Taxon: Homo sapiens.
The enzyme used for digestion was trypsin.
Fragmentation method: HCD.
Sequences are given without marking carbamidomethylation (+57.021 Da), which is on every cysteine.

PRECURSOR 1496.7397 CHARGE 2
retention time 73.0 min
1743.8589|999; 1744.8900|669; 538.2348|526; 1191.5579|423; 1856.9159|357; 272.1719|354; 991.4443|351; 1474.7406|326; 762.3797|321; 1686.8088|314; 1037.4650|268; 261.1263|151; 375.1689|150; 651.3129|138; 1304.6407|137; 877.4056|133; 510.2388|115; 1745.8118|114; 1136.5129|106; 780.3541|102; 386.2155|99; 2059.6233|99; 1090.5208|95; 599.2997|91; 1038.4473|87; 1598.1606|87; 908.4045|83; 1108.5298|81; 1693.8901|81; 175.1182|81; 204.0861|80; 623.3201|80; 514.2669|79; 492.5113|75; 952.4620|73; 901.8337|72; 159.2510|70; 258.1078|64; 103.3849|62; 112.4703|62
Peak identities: {"y1": 175.1182, "y2": 272.1719, "y3": 386.2155, "y4": 514.2669, "y6": 762.3797, "y7": 877.4056, "y8": 991.4443, "y9": 1090.5208, "y10": 1191.5579, "y11": 1304.6407, "y13": 1474.7406, "y15": 1686.8088, "y16": 1743.8589, "y17": 1856.9159, "b2": 261.1263, "b3": 375.1689, "b4": 538.2348, "b5": 651.3129, "b6": 780.3541, "b7": 908.4045, "b8": 1037.4650, "b9": 1136.5129, "a5": 623.3201, "a9": 1108.5298, "int EQ": 258.1078}
Candidate peptides:
- M(ox)LNYIEQEVIGPDGLITVNDFTQNPR	0.99
Modifications: oxidation on M1 | Molecular formula: C131H206N34O44S | Calculated mass: 2991.4648 Da | Intensity explained: 76% | Protein match: Ropporin-1B (ROPN1B, Q9BZX4) | Organism: Homo sapiens | Neutral mass: 2991.465 Da | Residues the ladder does not order: M1-L2, P12-D13, G14-L15, F21-T22